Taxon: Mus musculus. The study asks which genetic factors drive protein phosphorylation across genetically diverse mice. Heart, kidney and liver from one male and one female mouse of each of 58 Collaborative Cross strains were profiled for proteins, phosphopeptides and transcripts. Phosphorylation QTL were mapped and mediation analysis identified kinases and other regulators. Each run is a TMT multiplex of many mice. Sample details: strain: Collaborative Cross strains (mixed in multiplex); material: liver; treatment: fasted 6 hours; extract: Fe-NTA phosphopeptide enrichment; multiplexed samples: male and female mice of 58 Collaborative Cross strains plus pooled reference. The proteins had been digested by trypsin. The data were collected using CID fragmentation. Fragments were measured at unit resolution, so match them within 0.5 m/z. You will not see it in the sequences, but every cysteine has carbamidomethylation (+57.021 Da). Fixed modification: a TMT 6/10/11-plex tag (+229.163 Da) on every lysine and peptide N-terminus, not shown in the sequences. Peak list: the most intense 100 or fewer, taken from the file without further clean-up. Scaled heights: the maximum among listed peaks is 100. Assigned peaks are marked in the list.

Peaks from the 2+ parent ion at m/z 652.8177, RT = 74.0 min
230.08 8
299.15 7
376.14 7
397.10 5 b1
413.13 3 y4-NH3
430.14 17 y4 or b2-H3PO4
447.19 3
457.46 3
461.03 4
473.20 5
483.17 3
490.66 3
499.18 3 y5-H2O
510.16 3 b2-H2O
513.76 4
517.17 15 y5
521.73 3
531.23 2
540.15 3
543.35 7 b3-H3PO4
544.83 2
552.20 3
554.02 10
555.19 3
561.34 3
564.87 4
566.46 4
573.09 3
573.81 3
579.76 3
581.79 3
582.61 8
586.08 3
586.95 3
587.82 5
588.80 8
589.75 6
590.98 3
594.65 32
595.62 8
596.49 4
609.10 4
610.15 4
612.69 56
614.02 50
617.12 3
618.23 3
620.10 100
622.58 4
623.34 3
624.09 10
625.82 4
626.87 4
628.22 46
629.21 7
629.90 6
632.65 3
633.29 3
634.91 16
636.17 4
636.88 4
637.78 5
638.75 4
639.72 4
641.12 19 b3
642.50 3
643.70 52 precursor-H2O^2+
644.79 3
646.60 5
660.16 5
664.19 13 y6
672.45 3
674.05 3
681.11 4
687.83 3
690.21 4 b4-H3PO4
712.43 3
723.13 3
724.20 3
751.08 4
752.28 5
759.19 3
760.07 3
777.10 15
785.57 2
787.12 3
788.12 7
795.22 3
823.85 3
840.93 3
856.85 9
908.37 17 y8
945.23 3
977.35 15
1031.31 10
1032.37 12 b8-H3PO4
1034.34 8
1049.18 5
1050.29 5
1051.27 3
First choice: S(ph)MIFSPASR, probability 99%
Theoretical neutral mass: 1303.6199 Da; Error: +0.8 ppm; Explained intensity: 20%; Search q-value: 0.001; Protein: Stromal interaction molecule 2 (Stim2, P83093); Organism: Mus musculus; Neutral mass: 1303.621 Da; Order not shown by the fragments: M2-I3, S5-R9